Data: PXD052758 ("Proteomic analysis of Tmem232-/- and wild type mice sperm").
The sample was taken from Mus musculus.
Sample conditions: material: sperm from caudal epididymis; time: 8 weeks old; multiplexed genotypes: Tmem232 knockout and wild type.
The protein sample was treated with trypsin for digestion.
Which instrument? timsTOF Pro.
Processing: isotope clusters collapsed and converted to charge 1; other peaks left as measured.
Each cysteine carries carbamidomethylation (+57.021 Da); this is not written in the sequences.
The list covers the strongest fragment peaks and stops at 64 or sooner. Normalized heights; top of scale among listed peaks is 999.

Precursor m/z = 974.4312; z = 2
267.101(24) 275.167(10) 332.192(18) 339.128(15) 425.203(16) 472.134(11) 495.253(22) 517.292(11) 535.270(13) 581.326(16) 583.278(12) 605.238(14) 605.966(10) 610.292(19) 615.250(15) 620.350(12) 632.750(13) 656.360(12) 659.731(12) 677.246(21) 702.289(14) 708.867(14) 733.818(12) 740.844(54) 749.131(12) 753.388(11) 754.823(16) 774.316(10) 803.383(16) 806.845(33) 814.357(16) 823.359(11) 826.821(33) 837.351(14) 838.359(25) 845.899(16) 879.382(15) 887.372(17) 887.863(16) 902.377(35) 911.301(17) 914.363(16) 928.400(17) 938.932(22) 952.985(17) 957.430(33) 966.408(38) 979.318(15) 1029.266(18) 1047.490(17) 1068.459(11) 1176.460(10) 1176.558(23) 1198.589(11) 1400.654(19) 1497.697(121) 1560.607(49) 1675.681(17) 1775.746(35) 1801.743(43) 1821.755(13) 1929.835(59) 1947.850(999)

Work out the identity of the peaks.
275.167: y2; 517.292: y4; 1047.490: y8; 1176.558: y9; 1400.654: y11; 1497.697: y12; 1560.607: b13; 837.351: b14++; 1801.743: b15; 740.844: y12-NH3++; 1947.850: precursor

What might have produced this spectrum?
FMGDPSHEYEHTELQK
Match probability: 0.99